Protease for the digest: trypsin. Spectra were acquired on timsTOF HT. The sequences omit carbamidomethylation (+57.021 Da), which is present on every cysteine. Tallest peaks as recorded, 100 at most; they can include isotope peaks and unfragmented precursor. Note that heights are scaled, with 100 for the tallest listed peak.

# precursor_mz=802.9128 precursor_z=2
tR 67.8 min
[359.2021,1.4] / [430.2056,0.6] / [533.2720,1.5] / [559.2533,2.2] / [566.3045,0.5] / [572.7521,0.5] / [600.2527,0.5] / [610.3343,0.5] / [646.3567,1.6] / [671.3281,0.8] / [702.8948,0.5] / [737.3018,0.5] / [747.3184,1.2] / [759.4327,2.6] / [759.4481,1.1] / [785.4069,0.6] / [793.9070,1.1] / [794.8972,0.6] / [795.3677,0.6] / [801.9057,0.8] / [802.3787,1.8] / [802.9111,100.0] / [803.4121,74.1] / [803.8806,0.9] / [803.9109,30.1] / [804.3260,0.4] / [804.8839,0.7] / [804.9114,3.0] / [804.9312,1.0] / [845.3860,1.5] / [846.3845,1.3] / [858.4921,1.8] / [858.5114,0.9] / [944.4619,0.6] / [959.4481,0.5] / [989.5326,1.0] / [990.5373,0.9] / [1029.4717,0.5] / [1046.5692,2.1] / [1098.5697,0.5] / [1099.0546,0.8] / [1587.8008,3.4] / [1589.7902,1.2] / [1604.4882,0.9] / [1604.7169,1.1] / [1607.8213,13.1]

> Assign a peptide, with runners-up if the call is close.
KDWEGMVLLSSSPR
P(correct): 99%
Also possible: none

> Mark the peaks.
802.9111,p++
803.4121,p++ isotope
803.9109,p++ 2nd isotope
759.4327,y7
559.2533,b4
1046.5692,y10
646.3567,y6
533.2720,y5
359.2021,y3
747.3184,b6
793.9070,p-H2O++
989.5326,y9
858.5114,y8
990.5373,y9 isotope
430.2056,b3
959.4481,b8

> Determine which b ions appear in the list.
b3, b4, b6 and b8.